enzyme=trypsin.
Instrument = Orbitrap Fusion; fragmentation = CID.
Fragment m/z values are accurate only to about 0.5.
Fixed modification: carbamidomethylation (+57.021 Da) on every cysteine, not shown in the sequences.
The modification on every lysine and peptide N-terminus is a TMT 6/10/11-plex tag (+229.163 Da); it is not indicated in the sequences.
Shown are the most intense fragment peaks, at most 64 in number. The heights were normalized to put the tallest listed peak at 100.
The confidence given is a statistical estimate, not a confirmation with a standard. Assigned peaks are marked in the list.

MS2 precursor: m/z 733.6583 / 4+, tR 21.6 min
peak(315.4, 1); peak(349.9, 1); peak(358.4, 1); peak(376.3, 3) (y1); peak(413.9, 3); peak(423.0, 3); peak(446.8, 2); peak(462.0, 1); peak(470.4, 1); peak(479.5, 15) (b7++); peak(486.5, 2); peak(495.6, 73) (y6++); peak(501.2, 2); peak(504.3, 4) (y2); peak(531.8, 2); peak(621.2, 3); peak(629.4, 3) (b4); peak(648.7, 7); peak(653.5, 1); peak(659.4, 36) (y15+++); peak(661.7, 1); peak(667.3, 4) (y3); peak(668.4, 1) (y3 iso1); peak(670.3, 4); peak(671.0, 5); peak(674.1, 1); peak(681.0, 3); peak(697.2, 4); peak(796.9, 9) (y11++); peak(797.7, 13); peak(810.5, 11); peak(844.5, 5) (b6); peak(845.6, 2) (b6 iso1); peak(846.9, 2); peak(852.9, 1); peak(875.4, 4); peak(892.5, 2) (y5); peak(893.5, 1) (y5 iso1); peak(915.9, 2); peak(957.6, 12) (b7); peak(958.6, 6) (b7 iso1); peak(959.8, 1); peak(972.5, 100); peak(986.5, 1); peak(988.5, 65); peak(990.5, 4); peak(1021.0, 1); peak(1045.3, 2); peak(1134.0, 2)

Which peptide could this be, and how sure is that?
ASLQSQLPEGVPQHQLPPQYQK
Reliability: high

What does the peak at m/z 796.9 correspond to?
The peak at m/z 796.9 is the ion y11++, which here means the last 11 residues (PQHQLPPQYQK), charge 2+.